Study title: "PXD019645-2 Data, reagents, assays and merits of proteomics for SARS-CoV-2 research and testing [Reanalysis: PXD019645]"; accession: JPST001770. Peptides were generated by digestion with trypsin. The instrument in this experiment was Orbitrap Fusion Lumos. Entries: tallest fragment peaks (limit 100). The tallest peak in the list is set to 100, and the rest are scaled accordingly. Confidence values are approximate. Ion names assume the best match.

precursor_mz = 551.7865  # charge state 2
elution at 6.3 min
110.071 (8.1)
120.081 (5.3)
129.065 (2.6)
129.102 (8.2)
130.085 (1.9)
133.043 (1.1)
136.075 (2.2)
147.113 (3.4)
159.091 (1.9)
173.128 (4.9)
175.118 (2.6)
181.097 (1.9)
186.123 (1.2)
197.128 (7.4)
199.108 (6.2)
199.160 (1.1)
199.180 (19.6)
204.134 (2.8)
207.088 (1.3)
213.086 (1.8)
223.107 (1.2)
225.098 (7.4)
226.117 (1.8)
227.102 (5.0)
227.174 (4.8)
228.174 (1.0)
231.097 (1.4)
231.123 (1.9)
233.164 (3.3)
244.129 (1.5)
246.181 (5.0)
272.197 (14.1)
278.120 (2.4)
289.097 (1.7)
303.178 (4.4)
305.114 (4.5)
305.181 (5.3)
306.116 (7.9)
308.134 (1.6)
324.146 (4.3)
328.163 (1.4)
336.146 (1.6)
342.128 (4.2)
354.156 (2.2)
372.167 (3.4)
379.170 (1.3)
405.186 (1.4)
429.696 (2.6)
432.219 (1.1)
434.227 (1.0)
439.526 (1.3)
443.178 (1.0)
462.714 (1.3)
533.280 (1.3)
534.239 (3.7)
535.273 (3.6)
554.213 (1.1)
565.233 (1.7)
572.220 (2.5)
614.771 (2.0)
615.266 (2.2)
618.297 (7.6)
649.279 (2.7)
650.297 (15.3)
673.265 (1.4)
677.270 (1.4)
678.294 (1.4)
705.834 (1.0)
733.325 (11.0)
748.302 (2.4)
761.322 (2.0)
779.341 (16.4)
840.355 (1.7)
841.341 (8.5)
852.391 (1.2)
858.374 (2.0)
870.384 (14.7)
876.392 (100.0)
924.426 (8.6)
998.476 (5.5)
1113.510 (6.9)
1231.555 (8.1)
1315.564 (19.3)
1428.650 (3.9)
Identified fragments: 147.113 y1, 204.134 y2, 305.181 y3, 434.227 y4, 535.273 y5, 650.297 y6, 779.341 y7, 876.392 y8, 227.174 b2, 129.102 y1-H2O, 130.085 y1-NH3, 186.123 y2-H2O, 761.322 y7-H2O, 858.374 y8-H2O, 429.696 y8-H2O(2+), 199.180 a2, 199.108 PE-CO internal, 213.086 TE-H2O internal, 227.102 PE internal, 231.097 TE internal, 342.128 PED internal, 443.178 PEDT internal, 572.220 PEDTE internal, 673.265 PEDTET internal
Candidate: LLPEDTETGK
Estimated confidence: 99%
Modifications: none; Monoisotopic mass: 1101.5554 Da; Precursor mass error: +2.8 ppm; Matched intensity: 47%; Bond coverage: 8 of 9; Order not fixed by the main ion series: none